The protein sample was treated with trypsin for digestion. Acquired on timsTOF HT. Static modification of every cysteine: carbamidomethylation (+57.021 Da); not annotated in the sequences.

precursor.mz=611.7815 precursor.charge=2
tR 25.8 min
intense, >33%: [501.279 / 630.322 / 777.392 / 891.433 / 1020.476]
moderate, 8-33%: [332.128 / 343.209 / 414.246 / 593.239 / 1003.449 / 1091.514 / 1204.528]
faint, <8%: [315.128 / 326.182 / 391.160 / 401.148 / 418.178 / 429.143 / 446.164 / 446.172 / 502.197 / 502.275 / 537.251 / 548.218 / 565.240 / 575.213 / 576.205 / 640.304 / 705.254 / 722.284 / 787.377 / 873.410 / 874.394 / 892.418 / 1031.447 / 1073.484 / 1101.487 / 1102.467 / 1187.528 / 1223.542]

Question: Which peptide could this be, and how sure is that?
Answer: MAENFESAPAR
How sure: 99%
Also possible: none close

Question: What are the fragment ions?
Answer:
315.13 → int. AEN
326.18 → y3-NH3
332.13 → b3
343.21 → y3
391.16 → int. ENF
414.25 → y4
418.18 → a4
429.14 → b4-NH3
446.17 → b4
501.28 → y5
537.25 → y10-H2O 2+
593.24 → b5
630.32 → y6
705.25 → b6-NH3
722.28 → b6
777.39 → y7
891.43 → y8
1003.45 → y9-NH3
1020.48 → y9
1091.51 → y10